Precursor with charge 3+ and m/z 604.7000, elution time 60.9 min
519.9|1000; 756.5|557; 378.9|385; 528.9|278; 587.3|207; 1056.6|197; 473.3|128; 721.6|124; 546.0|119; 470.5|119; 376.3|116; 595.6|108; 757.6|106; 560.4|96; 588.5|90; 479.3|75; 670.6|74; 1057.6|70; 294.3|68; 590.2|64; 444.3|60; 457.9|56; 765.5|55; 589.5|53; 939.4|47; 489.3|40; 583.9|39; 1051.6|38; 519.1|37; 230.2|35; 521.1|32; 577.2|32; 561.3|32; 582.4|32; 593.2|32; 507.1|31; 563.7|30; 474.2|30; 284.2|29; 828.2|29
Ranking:
1) [+229.1629]-SSELPLTVPVSPK[+229.1629] (0.99)
Formula: C77[13C]8H144N16[15N]2O24; Intensity explained: 69%; Bond coverage: 5 of 12; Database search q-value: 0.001; Source protein: Targeting protein for Xklp2 (Tpx2, A2APB8); Residues: 727-739; Neutral mass: 1811.078 Da
Peak identities: y1 (376.3) | y2 (473.3) | y3 (560.4) | y5 (756.5) | y5++ (378.9) | y9++ (583.9) | b8 (1056.6) | b8++ (528.9) | b11++ (670.6) | y8-H2O (1051.6) | b8-H2O++ (519.9) | b7-H2O++ or y7-NH3++ (470.5) | y2 M+1 (474.2) | y3 M+1 (561.3) | y5 M+1 (757.6) | b8 M+1 (1057.6)

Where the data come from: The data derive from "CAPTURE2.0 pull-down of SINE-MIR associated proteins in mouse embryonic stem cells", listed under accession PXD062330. Taxonomy: Mus musculus. The digestion used trypsin. MS/MS on Orbitrap Eclipse, fragmentation by CID. Fragment masses are of low resolution, good to about 0.5 m/z.